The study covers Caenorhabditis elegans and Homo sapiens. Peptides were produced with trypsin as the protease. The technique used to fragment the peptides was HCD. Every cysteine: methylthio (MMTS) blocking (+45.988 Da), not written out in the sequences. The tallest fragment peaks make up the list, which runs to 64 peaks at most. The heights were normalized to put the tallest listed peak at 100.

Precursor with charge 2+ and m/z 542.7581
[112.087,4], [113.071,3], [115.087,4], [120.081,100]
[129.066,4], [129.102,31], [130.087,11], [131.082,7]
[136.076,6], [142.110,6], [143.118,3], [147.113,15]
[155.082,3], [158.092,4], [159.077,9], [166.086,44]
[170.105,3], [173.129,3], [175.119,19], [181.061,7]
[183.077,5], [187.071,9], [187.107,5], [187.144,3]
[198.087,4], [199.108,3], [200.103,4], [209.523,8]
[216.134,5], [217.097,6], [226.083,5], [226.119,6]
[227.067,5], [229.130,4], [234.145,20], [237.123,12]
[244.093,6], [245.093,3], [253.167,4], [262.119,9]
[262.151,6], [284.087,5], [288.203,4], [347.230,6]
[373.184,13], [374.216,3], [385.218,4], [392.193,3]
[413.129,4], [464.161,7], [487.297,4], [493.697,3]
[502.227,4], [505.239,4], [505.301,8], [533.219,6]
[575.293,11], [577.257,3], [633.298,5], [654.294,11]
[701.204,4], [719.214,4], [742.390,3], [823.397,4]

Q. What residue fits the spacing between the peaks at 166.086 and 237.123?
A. The gap equals 71.037 and corresponds to alanine (A), which has a residue mass of 71.037.

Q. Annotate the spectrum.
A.
166.09,y1
237.12,y2
823.40,y7
262.12,b2
505.24,b4
633.30,b5
245.09,b2-NH3
373.18,b3-NH3
120.08,F immonium

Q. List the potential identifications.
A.
#1 FNKDQQSAF, high

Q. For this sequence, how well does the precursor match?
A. Since the calculated m/z is 542.7565, the error works out to +2.9 ppm.